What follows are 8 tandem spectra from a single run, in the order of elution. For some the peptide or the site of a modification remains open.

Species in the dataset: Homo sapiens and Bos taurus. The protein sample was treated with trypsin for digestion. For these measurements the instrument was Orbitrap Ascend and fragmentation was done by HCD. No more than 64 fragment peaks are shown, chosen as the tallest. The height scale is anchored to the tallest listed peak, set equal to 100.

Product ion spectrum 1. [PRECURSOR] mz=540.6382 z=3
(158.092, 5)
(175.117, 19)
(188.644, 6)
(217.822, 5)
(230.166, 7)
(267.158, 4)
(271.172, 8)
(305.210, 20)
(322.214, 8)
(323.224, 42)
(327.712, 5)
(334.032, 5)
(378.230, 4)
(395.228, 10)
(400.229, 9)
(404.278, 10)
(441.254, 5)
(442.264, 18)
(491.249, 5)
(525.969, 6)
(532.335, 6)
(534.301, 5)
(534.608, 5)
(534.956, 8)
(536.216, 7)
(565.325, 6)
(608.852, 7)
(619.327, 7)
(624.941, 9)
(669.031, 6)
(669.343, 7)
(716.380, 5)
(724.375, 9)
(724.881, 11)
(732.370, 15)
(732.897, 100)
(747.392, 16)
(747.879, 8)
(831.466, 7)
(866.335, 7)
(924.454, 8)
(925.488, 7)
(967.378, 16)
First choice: [TMTpro]-QRAEVLQSTQR
Confidence in the match: very likely, 90%
Monoisotopic mass: 1618.9076 Da
Observed mass: 1618.893 Da
Interpreted peaks:
(158.092, 5) [y1-17]
(175.117, 19) [y1]
(188.644, 6) [none]
(217.822, 5) [none]
(230.166, 7) [none]
(267.158, 4) [none]
(271.172, 8) [none]
(305.210, 20) [cleaved tag]
(322.214, 8) [none]
(323.224, 42) [none]
(327.712, 5) [none]
(334.032, 5) [none]
(378.230, 4) [none]
(395.228, 10) [b4(2+)]
(400.229, 9) [none]
(404.278, 10) [none]
(441.254, 5) [none]
(442.264, 18) [none]
(491.249, 5) [y4]
(525.969, 6) [none]
(532.335, 6) [none]
(534.301, 5) [none]
(534.608, 5) [none]
(534.956, 8) [p-17(3+)]
(536.216, 7) [none]
(565.325, 6) [b7(2+)]
(608.852, 7) [b8(2+)]
(619.327, 7) [y5]
(624.941, 9) [none]
(669.031, 6) [none]
(669.343, 7) [none]
(716.380, 5) [none]
(724.375, 9) [none]
(724.881, 11) [none]
(732.370, 15) [none]
(732.897, 100) [none]
(747.392, 16) [none]
(747.879, 8) [none]
(831.466, 7) [y7]
(866.335, 7) [none]
(924.454, 8) [none]
(925.488, 7) [none]
(967.378, 16) [none]

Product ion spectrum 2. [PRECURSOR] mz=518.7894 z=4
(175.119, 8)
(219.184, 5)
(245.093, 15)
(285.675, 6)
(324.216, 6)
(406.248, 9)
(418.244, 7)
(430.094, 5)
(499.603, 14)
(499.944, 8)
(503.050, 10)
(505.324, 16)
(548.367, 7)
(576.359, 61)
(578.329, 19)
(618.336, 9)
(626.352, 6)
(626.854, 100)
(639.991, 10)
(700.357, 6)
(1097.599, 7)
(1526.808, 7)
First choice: [TMTpro]-TVAPM[Oxidation]PPAQDHK[TMTpro]R
Confidence in the match: very likely, 90%
Monoisotopic mass: 2071.1494 Da
Observed mass: 2071.128 Da
Interpreted peaks:
(175.119, 8) [y1]
(219.184, 5) [none]
(245.093, 15) [int. PM[Oxidation]]
(285.675, 6) [none]
(324.216, 6) [none]
(406.248, 9) [none]
(418.244, 7) [y8(3+)]
(430.094, 5) [none]
(499.603, 14) [y10(3+)]
(499.944, 8) [none]
(503.050, 10) [none]
(505.324, 16) [b2]
(548.367, 7) [a3]
(576.359, 61) [b3]
(578.329, 19) [y7(2+)]
(618.336, 9) [y8-17(2+)]
(626.352, 6) [none]
(626.854, 100) [y8(2+)]
(639.991, 10) [none]
(700.357, 6) [none]
(1097.599, 7) [none]
(1526.808, 7) [none]

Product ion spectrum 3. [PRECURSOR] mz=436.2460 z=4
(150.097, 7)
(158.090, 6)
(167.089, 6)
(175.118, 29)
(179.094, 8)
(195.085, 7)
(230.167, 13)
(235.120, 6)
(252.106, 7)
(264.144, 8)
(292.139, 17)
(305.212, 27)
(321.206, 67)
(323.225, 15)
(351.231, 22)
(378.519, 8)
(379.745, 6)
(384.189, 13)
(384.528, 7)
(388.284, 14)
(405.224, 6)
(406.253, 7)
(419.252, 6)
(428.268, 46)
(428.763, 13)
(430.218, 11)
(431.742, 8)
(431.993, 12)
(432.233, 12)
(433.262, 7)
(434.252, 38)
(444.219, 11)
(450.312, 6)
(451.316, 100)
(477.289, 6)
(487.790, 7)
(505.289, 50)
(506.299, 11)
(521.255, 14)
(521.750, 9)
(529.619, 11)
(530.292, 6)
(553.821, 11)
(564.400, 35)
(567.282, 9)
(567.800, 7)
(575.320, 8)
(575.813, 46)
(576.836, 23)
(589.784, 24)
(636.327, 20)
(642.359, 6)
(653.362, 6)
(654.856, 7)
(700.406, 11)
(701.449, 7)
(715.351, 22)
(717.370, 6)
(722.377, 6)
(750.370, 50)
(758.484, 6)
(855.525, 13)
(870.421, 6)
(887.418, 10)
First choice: [TMTpro]-EAMNHPGHLK[TMTpro]
Confidence in the match: near certain, 99%
Monoisotopic mass: 1740.9591 Da
Source protein: Dihydrofolate reductase (DHFR, P00374)
Organism: Homo sapiens
Observed mass: 1740.955 Da
Interpreted peaks:
(150.097, 7) [none]
(158.090, 6) [none]
(167.089, 6) [none]
(175.118, 29) [none]
(179.094, 8) [none]
(195.085, 7) [int. GH]
(230.167, 13) [none]
(235.120, 6) [none]
(252.106, 7) [int. NH]
(264.144, 8) [none]
(292.139, 17) [int. HPG]
(305.212, 27) [cleaved tag]
(321.206, 67) [none]
(323.225, 15) [none]
(351.231, 22) [y3(2+)]
(378.519, 8) [none]
(379.745, 6) [y4(2+)]
(384.189, 13) [none]
(384.528, 7) [none]
(388.284, 14) [none]
(405.224, 6) [int. PGHL]
(406.253, 7) [a1]
(419.252, 6) [none]
(428.268, 46) [y5(2+)]
(428.763, 13) [none]
(430.218, 11) [none]
(431.742, 8) [p-18(4+)]
(431.993, 12) [p-18(4+)+i]
(432.233, 12) [none]
(433.262, 7) [none]
(434.252, 38) [b1]
(444.219, 11) [b5(2+)]
(450.312, 6) [none]
(451.316, 100) [y1]
(477.289, 6) [a2]
(487.790, 7) [none]
(505.289, 50) [b2]
(506.299, 11) [none]
(521.255, 14) [b7(2+)]
(521.750, 9) [none]
(529.619, 11) [none]
(530.292, 6) [none]
(553.821, 11) [y7(2+)]
(564.400, 35) [y2]
(567.282, 9) [none]
(567.800, 7) [none]
(575.320, 8) [none]
(575.813, 46) [none]
(576.836, 23) [none]
(589.784, 24) [b8(2+)]
(636.327, 20) [b3]
(642.359, 6) [none]
(653.362, 6) [none]
(654.856, 7) [y9(2+)]
(700.406, 11) [none]
(701.449, 7) [y3]
(715.351, 22) [none]
(717.370, 6) [none]
(722.377, 6) [a4]
(750.370, 50) [b4]
(758.484, 6) [y4]
(855.525, 13) [y5]
(870.421, 6) [none]
(887.418, 10) [b5]

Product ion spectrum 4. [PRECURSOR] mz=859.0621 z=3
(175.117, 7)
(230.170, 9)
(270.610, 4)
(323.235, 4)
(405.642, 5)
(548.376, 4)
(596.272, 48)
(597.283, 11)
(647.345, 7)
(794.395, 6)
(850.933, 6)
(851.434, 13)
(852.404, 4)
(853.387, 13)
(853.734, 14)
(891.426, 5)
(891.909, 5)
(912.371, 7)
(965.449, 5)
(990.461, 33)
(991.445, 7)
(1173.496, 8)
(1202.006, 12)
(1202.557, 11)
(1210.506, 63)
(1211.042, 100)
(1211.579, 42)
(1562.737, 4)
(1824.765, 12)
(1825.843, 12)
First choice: [TMTpro]-GGGGNFGPGPGSNFRGGSDGYGSGR
Confidence in the match: toss-up, 60%
Other contenders: something else [toss-up, 40%]
Observed mass: 2574.164 Da
Interpreted peaks:
(175.117, 7) [y1]
(230.170, 9) [none]
(270.610, 4) [none]
(323.235, 4) [none]
(405.642, 5) [none]
(548.376, 4) [none]
(596.272, 48) [y6]
(597.283, 11) [none]
(647.345, 7) [b5]
(794.395, 6) [b6]
(850.933, 6) [none]
(851.434, 13) [b7]
(852.404, 4) [b16-17(2+)]
(853.387, 13) [p-17(3+)]
(853.734, 14) [none]
(891.426, 5) [none]
(891.909, 5) [none]
(912.371, 7) [y10]
(965.449, 5) [none]
(990.461, 33) [b19(2+)]
(991.445, 7) [none]
(1173.496, 8) [none]
(1202.006, 12) [none]
(1202.557, 11) [none]
(1210.506, 63) [none]
(1211.042, 100) [none]
(1211.579, 42) [none]
(1562.737, 4) [none]
(1824.765, 12) [none]
(1825.843, 12) [none]

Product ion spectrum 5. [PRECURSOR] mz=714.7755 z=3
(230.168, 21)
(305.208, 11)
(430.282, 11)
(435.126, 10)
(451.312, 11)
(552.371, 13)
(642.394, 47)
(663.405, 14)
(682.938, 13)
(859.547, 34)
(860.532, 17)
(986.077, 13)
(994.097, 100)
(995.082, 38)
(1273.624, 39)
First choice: [TMTpro]-GTSISTK[TMTpro]PPLTK[TMTpro]
Confidence in the match: very likely, 90%
Monoisotopic mass: 2141.3241 Da
Source protein: Replication factor C subunit 4 (RFC4, P35249)
Organism: Homo sapiens
Observed mass: 2141.305 Da
Interpreted peaks:
(230.168, 21) [none]
(305.208, 11) [none]
(430.282, 11) [y5(2+)]
(435.126, 10) [none]
(451.312, 11) [y1]
(552.371, 13) [y2]
(642.394, 47) [b7(2+)]
(663.405, 14) [b4]
(682.938, 13) [none]
(859.547, 34) [y5]
(860.532, 17) [none]
(986.077, 13) [none]
(994.097, 100) [none]
(995.082, 38) [none]
(1273.624, 39) [none]

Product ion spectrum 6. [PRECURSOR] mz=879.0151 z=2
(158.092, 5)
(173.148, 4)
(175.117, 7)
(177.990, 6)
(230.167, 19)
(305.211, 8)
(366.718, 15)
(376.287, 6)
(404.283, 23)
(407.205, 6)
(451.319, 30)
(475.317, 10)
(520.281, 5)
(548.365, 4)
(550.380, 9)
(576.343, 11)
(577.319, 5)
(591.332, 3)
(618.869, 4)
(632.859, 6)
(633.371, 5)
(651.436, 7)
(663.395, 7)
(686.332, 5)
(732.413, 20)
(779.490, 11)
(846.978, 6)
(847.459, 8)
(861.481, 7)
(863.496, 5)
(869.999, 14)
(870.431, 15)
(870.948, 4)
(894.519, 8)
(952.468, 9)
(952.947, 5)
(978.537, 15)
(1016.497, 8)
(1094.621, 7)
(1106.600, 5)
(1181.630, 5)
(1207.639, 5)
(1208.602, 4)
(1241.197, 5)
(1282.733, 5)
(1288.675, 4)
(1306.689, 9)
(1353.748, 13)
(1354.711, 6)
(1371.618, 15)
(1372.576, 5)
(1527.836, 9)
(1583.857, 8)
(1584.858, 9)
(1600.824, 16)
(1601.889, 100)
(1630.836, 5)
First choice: [TMTpro]-VATSSLDQTVK[TMTpro]
Confidence in the match: near certain, 99%
Monoisotopic mass: 1756.0228 Da
Source protein: WD repeat-containing protein 18 (WDR18, Q9BV38)
Organism: Homo sapiens
Observed mass: 1756.016 Da
Interpreted peaks:
(158.092, 5) [none]
(173.148, 4) [none]
(175.117, 7) [none]
(177.990, 6) [none]
(230.167, 19) [none]
(305.211, 8) [cleaved tag]
(366.718, 15) [none]
(376.287, 6) [a1]
(404.283, 23) [b1]
(407.205, 6) [none]
(451.319, 30) [y1]
(475.317, 10) [b2]
(520.281, 5) [none]
(548.365, 4) [a3]
(550.380, 9) [y2]
(576.343, 11) [none]
(577.319, 5) [none]
(591.332, 3) [y8(2+)]
(618.869, 4) [none]
(632.859, 6) [y9-18(2+)]
(633.371, 5) [none]
(651.436, 7) [y3]
(663.395, 7) [b4]
(686.332, 5) [none]
(732.413, 20) [b5-18]
(779.490, 11) [y4]
(846.978, 6) [none]
(847.459, 8) [none]
(861.481, 7) [none]
(863.496, 5) [b6]
(869.999, 14) [p-18(2+)]
(870.431, 15) [none]
(870.948, 4) [none]
(894.519, 8) [y5]
(952.468, 9) [none]
(952.947, 5) [none]
(978.537, 15) [b7]
(1016.497, 8) [none]
(1094.621, 7) [y7]
(1106.600, 5) [b8]
(1181.630, 5) [none]
(1207.639, 5) [b9]
(1208.602, 4) [none]
(1241.197, 5) [none]
(1282.733, 5) [y9]
(1288.675, 4) [none]
(1306.689, 9) [b10]
(1353.748, 13) [y10]
(1354.711, 6) [none]
(1371.618, 15) [none]
(1372.576, 5) [none]
(1527.836, 9) [none]
(1583.857, 8) [none]
(1584.858, 9) [none]
(1600.824, 16) [none]
(1601.889, 100) [none]
(1630.836, 5) [none]

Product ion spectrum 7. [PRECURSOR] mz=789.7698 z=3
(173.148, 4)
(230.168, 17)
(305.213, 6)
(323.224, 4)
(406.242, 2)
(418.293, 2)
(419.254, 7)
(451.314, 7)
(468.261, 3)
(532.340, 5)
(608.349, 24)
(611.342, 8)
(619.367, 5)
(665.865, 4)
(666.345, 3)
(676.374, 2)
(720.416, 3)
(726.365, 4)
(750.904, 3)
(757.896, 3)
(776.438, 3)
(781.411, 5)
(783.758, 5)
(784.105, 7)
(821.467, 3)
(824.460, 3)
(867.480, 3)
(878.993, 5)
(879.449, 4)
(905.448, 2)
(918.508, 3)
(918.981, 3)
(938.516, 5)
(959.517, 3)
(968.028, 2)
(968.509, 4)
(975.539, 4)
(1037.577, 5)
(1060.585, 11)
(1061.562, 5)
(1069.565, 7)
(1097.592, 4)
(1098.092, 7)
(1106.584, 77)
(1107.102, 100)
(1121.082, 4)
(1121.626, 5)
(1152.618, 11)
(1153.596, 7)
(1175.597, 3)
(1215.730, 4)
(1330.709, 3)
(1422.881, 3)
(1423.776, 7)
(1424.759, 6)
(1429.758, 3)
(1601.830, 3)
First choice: [TMTpro]-NLSTFAVDGK[TMTpro]DC[Carbamidomethyl]K[TMTpro]
Confidence in the match: near certain, 99%
Monoisotopic mass: 2366.3086 Da
Source protein: Glutamine amidotransferase-like class 1 domain-containing protein 3, mitochondrial (GATD3, P0DPI2)
Organism: Homo sapiens
Observed mass: 2366.288 Da
Interpreted peaks:
(173.148, 4) [none]
(230.168, 17) [none]
(305.213, 6) [cleaved tag]
(323.224, 4) [none]
(406.242, 2) [none]
(418.293, 2) [none]
(419.254, 7) [b1]
(451.314, 7) [y1]
(468.261, 3) [none]
(532.340, 5) [b2]
(608.349, 24) [y5(2+)]
(611.342, 8) [y2]
(619.367, 5) [b3]
(665.865, 4) [y6(2+)]
(666.345, 3) [none]
(676.374, 2) [none]
(720.416, 3) [b4]
(726.365, 4) [y3]
(750.904, 3) [y8(2+)]
(757.896, 3) [none]
(776.438, 3) [none]
(781.411, 5) [none]
(783.758, 5) [p-18(3+)]
(784.105, 7) [p-17(3+)]
(821.467, 3) [b10(2+)]
(824.460, 3) [y9(2+)]
(867.480, 3) [b5]
(878.993, 5) [b11(2+)]
(879.449, 4) [none]
(905.448, 2) [none]
(918.508, 3) [y11(2+)]
(918.981, 3) [none]
(938.516, 5) [b6]
(959.517, 3) [none]
(968.028, 2) [none]
(968.509, 4) [none]
(975.539, 4) [none]
(1037.577, 5) [b7]
(1060.585, 11) [none]
(1061.562, 5) [none]
(1069.565, 7) [none]
(1097.592, 4) [none]
(1098.092, 7) [none]
(1106.584, 77) [none]
(1107.102, 100) [none]
(1121.082, 4) [none]
(1121.626, 5) [none]
(1152.618, 11) [b8]
(1153.596, 7) [none]
(1175.597, 3) [none]
(1215.730, 4) [none]
(1330.709, 3) [y6]
(1422.881, 3) [none]
(1423.776, 7) [none]
(1424.759, 6) [none]
(1429.758, 3) [y7]
(1601.830, 3) [none]

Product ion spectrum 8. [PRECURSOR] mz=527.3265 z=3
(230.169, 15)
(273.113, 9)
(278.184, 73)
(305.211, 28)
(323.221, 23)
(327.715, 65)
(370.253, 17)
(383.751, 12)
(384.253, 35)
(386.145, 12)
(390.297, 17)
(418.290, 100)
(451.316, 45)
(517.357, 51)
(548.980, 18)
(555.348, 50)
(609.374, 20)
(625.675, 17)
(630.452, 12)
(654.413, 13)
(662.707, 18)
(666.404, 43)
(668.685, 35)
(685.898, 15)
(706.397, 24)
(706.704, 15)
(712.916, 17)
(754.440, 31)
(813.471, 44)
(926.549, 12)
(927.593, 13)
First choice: [TMTpro]-LHVIFGGTK[TMTpro]
Confidence in the match: near certain, 99%
Monoisotopic mass: 1578.9743 Da
Source protein: Endoplasmic reticulum transmembrane helix translocase (ATP13A1, Q9HD20)
Organism: Homo sapiens
Observed mass: 1578.958 Da
Interpreted peaks:
(230.169, 15) [none]
(273.113, 9) [none]
(278.184, 73) [b2(2+)]
(305.211, 28) [cleaved tag]
(323.221, 23) [none]
(327.715, 65) [b3(2+)]
(370.253, 17) [none]
(383.751, 12) [none]
(384.253, 35) [b4(2+)]
(386.145, 12) [none]
(390.297, 17) [a1]
(418.290, 100) [b1]
(451.316, 45) [y1]
(517.357, 51) [none]
(548.980, 18) [none]
(555.348, 50) [b2]
(609.374, 20) [y3]
(625.675, 17) [none]
(630.452, 12) [none]
(654.413, 13) [b3]
(662.707, 18) [none]
(666.404, 43) [y4]
(668.685, 35) [none]
(685.898, 15) [none]
(706.397, 24) [none]
(706.704, 15) [none]
(712.916, 17) [none]
(754.440, 31) [none]
(813.471, 44) [y5]
(926.549, 12) [y6]
(927.593, 13) [none]